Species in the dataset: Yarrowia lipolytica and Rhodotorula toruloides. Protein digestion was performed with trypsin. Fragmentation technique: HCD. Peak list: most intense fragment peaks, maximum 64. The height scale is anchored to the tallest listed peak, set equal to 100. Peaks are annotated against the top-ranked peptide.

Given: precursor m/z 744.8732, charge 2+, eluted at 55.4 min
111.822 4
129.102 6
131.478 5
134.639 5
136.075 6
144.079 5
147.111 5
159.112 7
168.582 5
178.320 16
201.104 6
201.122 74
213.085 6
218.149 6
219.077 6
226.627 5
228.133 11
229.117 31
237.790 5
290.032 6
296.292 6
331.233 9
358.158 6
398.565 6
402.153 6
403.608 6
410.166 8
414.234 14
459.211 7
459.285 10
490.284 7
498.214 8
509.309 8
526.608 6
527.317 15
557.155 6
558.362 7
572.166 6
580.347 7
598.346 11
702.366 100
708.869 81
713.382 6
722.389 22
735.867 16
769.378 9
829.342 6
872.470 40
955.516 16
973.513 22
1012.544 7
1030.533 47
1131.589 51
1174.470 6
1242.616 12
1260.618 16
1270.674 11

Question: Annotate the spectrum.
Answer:
147.111,y1 +K
490.284,y4 +ETL
702.366,y6 +PD
872.470,y8 +GL
973.513,y9 +T
1030.533,y10 +G
1131.589,y11 +T
1260.618,y12 +E
229.117,b2 +DI
358.158,b3 +E
459.211,b4 +T
129.102,y1-H2O
955.516,y9-H2O
1012.544,y10-H2O
1242.616,y12-H2O
498.214,b5-H2O
769.378,b8-H2O
201.122,a2
735.867,p-H2O++
213.085,internal-PD

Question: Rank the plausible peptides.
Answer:
1) DIETGTGLPDETLK 0.99

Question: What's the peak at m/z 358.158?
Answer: m/z 358.158 is identified as b3, representing the first 3 residues (DIE), charge 1+.

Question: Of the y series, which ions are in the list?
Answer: y1, y4, y6, y8, y9, y10, y11 and y12.

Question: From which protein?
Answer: Cullin-1 (AAT19DRAFT_10797, A0A2S9ZY05, Rhodotorula toruloides), residues 670 to 683; number of other genes with the same peptide: 2.

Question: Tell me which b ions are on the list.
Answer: b2, b3 and b4.